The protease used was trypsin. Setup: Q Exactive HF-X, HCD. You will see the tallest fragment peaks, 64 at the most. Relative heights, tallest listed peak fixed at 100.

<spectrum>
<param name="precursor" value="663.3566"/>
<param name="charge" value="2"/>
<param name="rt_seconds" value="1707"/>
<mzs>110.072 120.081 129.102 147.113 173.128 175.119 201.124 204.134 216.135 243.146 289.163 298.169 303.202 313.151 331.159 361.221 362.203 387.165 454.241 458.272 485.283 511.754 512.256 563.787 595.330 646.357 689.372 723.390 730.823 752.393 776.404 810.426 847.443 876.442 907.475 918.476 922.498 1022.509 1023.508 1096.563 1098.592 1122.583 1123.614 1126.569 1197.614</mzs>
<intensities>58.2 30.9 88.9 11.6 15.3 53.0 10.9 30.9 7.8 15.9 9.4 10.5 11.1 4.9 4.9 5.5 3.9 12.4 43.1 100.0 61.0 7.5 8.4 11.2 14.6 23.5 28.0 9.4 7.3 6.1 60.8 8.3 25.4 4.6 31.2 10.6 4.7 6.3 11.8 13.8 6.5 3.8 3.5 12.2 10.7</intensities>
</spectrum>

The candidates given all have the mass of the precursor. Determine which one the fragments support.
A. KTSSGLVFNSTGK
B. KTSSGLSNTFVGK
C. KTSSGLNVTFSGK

The answer is B. b and y ions matched: 7 for A, 11 for B and 7 for C.

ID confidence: 99%
Fragment matches:
  129.102 y1-18
  204.134 y2
  120.081 Imm-F
  1096.563 y11
  1023.508 b10
  147.113 y1
  303.202 y3
  1197.614 y12
  512.256 b10(2+)
  752.393 y7
  922.498 y9
  876.442 b9
  1122.583 b11